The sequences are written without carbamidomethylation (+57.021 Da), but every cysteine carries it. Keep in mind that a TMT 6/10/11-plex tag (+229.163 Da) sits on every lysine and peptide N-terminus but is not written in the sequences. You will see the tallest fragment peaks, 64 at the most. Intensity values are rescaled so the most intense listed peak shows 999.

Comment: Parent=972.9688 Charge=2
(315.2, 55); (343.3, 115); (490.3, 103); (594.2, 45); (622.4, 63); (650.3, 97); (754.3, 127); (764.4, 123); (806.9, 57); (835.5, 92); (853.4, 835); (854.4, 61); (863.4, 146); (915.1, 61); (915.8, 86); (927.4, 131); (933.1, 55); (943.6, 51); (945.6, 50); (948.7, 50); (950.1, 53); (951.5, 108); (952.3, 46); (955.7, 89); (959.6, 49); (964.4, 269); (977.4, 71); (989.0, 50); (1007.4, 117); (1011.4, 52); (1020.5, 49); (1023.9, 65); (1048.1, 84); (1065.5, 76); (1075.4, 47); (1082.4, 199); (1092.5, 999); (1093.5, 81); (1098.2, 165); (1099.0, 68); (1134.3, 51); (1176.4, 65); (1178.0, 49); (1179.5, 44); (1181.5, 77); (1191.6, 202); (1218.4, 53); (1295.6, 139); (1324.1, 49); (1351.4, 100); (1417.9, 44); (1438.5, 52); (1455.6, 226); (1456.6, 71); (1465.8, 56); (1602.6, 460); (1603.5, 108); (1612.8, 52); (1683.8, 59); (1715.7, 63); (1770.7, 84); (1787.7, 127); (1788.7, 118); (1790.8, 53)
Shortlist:
1) LFCNVNDVCNFASR (near certain, 99%)
Theoretical neutral mass: 1943.9185 Da
Mass error: +2.3 ppm
Bond coverage: 13 of 13
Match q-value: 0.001
Organism: Homo sapiens
Specificity: one end was not made by the enzyme
Stretches of unproven order: none
Assignments: y5 = 594.2 | y6 = 754.3 | y7 = 853.4 | y9 = 1082.4 | y10 = 1181.5 | y11 = 1295.6 | y12 = 1455.6 | y13 = 1602.6 | b1 = 343.3 | b2 = 490.3 | b3 = 650.3 | b4 = 764.4 | b5 = 863.4 | b6 = 977.4 | b7 = 1092.5 | b8 = 1191.6 | b10 = 1465.8 | b11 = 1612.8 | b12 = 1683.8 | b13 = 1770.7 | y9-NH3 = 1065.5 | y12-NH3 = 1438.5 | b7-NH3 = 1075.4 | a1 = 315.2 | a3 = 622.4 | a5 = 835.5 | y7 isotope = 854.4 | b7 isotope = 1093.5 | y12 isotope = 1456.6 | y13 isotope = 1603.5

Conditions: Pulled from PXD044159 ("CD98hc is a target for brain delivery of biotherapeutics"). Sample source (organism): Homo sapiens. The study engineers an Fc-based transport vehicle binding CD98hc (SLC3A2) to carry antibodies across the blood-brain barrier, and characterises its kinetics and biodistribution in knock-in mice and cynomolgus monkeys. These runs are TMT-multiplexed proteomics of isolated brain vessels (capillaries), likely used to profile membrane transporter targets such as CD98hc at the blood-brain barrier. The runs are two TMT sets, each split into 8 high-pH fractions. Proteins were proteolysed with trypsin. The spectra come from Orbitrap Fusion, and fragmentation was by CID. The fragment scans are low resolution (about ±0.5 m/z).